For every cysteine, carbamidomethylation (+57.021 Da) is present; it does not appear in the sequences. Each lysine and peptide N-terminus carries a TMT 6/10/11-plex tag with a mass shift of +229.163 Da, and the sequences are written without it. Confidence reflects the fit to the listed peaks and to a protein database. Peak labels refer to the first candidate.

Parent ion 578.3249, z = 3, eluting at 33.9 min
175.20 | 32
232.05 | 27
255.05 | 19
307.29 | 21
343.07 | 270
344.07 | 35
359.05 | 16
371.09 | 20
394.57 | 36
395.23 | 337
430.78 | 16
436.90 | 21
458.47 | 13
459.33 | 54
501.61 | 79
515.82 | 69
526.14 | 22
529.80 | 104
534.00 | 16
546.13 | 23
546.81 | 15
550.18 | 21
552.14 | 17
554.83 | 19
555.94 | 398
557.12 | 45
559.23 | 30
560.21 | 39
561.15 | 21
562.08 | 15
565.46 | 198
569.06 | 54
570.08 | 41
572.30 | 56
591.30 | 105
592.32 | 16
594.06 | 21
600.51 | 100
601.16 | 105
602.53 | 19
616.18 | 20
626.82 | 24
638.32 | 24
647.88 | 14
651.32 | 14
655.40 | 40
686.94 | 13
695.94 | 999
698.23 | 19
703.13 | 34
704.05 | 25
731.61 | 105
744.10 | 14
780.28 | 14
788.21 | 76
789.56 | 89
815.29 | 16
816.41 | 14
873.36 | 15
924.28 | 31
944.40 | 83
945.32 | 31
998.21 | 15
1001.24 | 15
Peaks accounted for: 175.20: y1 | 343.07: y3 | 395.23: b3²⁺ | 459.33: b5²⁺ | 515.82: b6²⁺ | 638.32: b9²⁺ | 695.94: b10²⁺ | 703.13: y7 | 731.61: b11²⁺ | 789.56: b3 | 944.40: y10 | 945.32: y10+i
Match: KSDAGISSADAPR
Match confidence: 0.99
Alternative assignments: none in contention
Modified residues: only the fixed ones | Chemical formula: C67[13C]8H127N19[15N]2O25 | Error: +0.4 ppm | Bonds covered: 7 of 12 | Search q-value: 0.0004

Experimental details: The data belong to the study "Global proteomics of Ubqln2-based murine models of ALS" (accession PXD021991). The study's record names Homo sapiens and Mus musculus. Sample details: material: hippocampus; tmt channels: Ubqln2 knockout and wild type littermates mixed; method: TMT10-plex SPS-MS3, Orbitrap Fusion; fraction: 5. Digest: trypsin. Peptides were fragmented with CID. Fragment tolerance: 0.5 m/z.